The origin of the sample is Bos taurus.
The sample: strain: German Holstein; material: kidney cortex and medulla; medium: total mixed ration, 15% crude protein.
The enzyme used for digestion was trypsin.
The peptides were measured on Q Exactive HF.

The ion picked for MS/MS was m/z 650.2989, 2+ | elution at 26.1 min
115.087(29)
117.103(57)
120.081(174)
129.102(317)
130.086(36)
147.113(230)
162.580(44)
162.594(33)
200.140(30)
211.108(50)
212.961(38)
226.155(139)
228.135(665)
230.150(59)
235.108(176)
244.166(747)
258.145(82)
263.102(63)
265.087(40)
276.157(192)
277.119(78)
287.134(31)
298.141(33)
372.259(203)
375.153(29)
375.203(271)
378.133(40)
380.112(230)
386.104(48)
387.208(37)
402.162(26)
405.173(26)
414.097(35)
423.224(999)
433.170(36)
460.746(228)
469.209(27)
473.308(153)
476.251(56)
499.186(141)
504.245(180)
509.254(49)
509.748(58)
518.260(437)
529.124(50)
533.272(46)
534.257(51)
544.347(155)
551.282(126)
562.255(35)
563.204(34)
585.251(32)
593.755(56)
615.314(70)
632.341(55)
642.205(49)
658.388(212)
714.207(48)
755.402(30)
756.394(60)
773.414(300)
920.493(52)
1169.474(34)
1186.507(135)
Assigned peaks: 120.081: F immonium, 129.102: y1-18, 130.086: y1-17, 147.113: y1, 226.155: y2-18, 230.150: TK internal, 235.108: DF-28 internal, 244.166: y2, 263.102: DF internal, 265.087: b2, 287.134: NAT internal, 372.259: y3, 378.133: DFD internal, 380.112: b3, 387.208: y7^2, 402.162: DNAT internal, 414.097: C(triox)DF internal, 460.746: y8^2, 473.308: y4, 509.254: y9-18^2, 509.748: y9-17^2, 518.260: y9^2, 529.124: C(triox)DFD internal, 544.347: y5, 585.251: y10-17^2, 593.755: y10^2, 642.205: b5, 658.388: y6, 755.402: y7-18, 756.394: y7-17, 773.414: y7, 920.493: y8, 1169.474: y10-17, 1186.507: y10
Rank 1: IC(triox)DFDNATKPK
Probability: 0.90
Theoretical neutral mass: 1298.5813 Da
Precursor error: +1.5 ppm
Intensity explained: 56%
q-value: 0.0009